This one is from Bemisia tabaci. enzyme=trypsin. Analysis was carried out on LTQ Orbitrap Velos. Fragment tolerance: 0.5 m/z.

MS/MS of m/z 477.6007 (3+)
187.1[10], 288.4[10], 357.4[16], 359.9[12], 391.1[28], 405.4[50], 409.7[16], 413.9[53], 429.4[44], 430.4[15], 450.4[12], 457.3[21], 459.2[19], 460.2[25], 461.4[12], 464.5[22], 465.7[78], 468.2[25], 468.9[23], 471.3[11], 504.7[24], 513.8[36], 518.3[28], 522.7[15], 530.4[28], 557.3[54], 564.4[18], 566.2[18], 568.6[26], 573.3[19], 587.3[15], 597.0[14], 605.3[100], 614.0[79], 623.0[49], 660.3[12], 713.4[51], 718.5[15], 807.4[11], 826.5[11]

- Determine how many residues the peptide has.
  Length: 13 residues.

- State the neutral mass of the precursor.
  Mass (neutral) 1429.780 Da, computed as (m/z − 1.00728) × 3.

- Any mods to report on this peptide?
  No, nothing to report.

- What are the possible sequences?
    ADLSVQVLSLTER (confidence 0.99)

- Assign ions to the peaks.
  187.1 is b2, 357.4 is b7++, 359.9 is y6++, 409.7 is y7++, 413.9 is b8++, 457.3 is b9++, 468.2 is b5-H2O, 513.8 is b10++, 518.3 is y4, 522.7 is y9++, 564.4 is b11++, 566.2 is y10++, 587.3 is y5-H2O, 605.3 is y5, 623.0 is y11++, 713.4 is b7, 718.5 is y6, 826.5 is b8

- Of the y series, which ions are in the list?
  y4, y5, y6, y7, y9, y10 and y11.

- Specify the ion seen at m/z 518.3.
  The ion at m/z 518.3 is y4, corresponding to the last 4 residues (LTER), charge 1+.

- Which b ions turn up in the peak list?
  b2, b7, b8, b9, b10 and b11.